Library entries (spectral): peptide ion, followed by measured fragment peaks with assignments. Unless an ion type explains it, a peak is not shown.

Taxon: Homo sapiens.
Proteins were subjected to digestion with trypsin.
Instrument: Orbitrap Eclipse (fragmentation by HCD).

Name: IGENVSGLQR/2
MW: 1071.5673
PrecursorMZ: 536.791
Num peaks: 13
84.04 14 immonium E-18
86.10 100 immonium L/I
102.05 14 immonium E
171.11 20 b2
175.12 28 y1
301.11 9 int. GEN
473.28 21 y4
528.28 8 p-17^2
560.32 87 y5
659.39 19 y6
773.43 30 y7
902.47 9 y8
959.49 41 y9
Match confidence: 0.99

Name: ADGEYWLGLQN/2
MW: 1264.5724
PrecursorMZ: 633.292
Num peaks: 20
101.07 31 immonium Q
133.06 100 y1
136.08 67 immonium Y
143.12 47 int. LG-28
159.09 41 immonium W
171.11 35 int. LG
187.07 30 b2
242.15 24 int. LQ
243.11 56 y2-18
244.09 68 b3
261.12 62 y2
299.17 30 int. GLQ
373.14 32 b4
431.23 66 y4
536.20 31 b5
544.31 72 y5
722.28 50 b6
730.39 35 y6
835.36 45 b7
1005.47 28 b9
Match confidence: 0.99

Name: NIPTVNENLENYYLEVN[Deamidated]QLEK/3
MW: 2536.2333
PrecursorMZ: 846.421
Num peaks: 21
136.08 67 immonium Y
147.11 14 y1
200.14 100 a2
228.13 29 b2
243.13 13 int. LE
244.09 17 int. NE
276.16 9 y2
389.24 15 y3
412.22 9 int. PTVN
517.30 11 y4
541.26 10 int. PTVNE
632.33 31 y5
655.31 12 int. PTVNEN
731.40 29 y6
860.44 49 y7
973.52 50 y8
1124.56 9 b10
1136.59 34 y9
1155.57 57 y19^2
1401.68 12 b12
1413.69 9 y11
Match confidence: 0.95

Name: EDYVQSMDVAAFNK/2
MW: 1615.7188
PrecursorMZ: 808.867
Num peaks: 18
120.08 64 immonium F
129.10 36 y1-18
130.09 21 y1-17
136.08 100 immonium Y
143.12 17 int. VA-28
147.11 20 y1
171.11 19 int. VA
217.08 13 a2
227.07 17 b2-18
245.08 42 b2
261.16 13 y2
390.13 14 b3-18
408.14 24 b3
408.22 21 y3
479.26 21 y4
878.40 88 y8-17
982.46 49 y9
1110.53 51 y10
Match confidence: 0.99